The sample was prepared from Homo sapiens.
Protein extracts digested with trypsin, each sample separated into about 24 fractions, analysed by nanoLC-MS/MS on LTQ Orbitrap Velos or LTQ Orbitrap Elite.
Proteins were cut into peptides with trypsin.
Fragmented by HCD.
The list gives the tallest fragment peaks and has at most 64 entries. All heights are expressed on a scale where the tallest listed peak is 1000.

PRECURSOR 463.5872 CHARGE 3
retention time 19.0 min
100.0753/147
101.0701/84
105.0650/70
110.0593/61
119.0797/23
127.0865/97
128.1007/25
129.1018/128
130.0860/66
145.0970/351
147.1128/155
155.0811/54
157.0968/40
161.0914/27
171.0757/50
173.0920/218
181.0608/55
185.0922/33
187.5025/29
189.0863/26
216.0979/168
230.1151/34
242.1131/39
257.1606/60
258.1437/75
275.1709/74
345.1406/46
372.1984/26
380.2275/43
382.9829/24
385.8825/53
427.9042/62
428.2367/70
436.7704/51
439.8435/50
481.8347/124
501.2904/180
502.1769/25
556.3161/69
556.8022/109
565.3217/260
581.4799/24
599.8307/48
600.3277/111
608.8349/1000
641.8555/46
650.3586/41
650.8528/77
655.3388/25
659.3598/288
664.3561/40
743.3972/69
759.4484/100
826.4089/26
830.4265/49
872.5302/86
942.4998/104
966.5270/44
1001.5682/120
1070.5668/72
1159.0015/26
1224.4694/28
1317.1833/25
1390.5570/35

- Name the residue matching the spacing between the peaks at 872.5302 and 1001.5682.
  It works out to 129.0380, which fits glutamate (E) (residue mass 129.0426).

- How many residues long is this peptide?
  Number of residues: 12.

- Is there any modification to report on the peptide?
  No.

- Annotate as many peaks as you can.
  y(10)²⁺ = 608.8349, a(2) = 145.0970, y(11)²⁺ = 659.3598, y(9)²⁺ = 565.3217, b(2) = 173.0920, y(8)²⁺ = 501.2904, internal-SQ = 216.0979, y(1) = 147.1128, y(1)-H2O = 129.1018, y(8) = 1001.5682, y(10)-NH3²⁺ = 600.3277, y(9)-NH3²⁺ = 556.8022, y(6) = 759.4484, y(7) = 872.5302, imm Q = 101.0701, y(11)-NH3²⁺ = 650.8528, y(2)-NH3 = 258.1437, y(2) = 275.1709, y(9)-H2O²⁺ = 556.3161, y(1)-NH3 = 130.0860, y(2)-H2O = 257.1606, b(2)-H2O = 155.0811, y(7)²⁺ = 436.7704, internal-TS-H2O = 171.0757, y(10)-H2O²⁺ = 599.8307, internal-SQE = 345.1406, y(6)²⁺ = 380.2275, y(11)-H2O²⁺ = 650.3586, b(3)-H2O = 242.1131, internal-TS-CO = 161.0914, internal-TS = 189.0863, internal-SRQ = 372.1984

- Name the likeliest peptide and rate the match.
  1. ATSQELSRQIQK	0.99

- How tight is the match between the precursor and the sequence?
  The expected m/z is 463.5879, making the error -1.6 ppm.